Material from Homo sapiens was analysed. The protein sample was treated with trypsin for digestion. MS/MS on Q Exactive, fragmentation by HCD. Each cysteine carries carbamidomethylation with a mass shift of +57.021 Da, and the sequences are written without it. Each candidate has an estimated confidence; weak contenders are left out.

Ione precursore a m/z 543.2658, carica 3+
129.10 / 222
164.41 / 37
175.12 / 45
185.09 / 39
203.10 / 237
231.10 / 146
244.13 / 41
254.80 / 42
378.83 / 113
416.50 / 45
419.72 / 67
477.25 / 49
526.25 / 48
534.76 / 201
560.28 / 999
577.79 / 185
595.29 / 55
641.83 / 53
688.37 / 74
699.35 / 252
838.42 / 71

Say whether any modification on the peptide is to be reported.
No, there is none to report.

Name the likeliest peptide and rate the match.
TEDKNSAGHKPSSNR [99%]

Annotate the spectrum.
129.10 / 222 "n/a"
164.41 / 37 "n/a"
175.12 / 45 "y1"
185.09 / 39 "internal PS"
203.10 / 237 "a2"
231.10 / 146 "b2"
244.13 / 41 "internal DK"
254.80 / 42 "n/a"
378.83 / 113 "n/a"
416.50 / 45 "n/a"
419.72 / 67 "n/a"
477.25 / 49 "y9^2+"
526.25 / 48 "b10-17^2+"
534.76 / 201 "b10^2+"
560.28 / 999 "y5"
577.79 / 185 "y11^2+"
595.29 / 55 "n/a"
641.83 / 53 "y12^2+"
688.37 / 74 "y6"
699.35 / 252 "y13^2+"
838.42 / 71 "n/a"

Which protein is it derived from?
AF4/FMR2 family member 4 (AFF4, Q9UHB7), residues 784 to 798.